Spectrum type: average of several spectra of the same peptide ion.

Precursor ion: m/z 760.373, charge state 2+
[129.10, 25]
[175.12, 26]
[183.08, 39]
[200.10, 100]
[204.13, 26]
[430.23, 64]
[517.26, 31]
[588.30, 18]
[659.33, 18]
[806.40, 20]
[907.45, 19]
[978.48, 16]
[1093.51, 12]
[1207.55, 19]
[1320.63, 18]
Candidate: AQLNDATFAASPEGK (firm)
PTMs: none | Elemental formula: C65H102N18O24 | Theoretical neutral mass: 1518.7314 Da | Explained intensity: 94% | Cleavages seen: 11 of 14 | Protein's organism: Escherichia coli
Assignments: [(129.10, "y1-H2O"), (183.08, "b2-NH3"), (200.10, "b2"), (204.13, "y2"), (430.23, "y4"), (517.26, "y5"), (588.30, "y6"), (659.33, "y7"), (806.40, "y8"), (907.45, "y9"), (978.48, "y10"), (1093.51, "y11"), (1207.55, "y12"), (1320.63, "y13")]

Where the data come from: Species: Escherichia coli. Method used for fragmentation: HCD.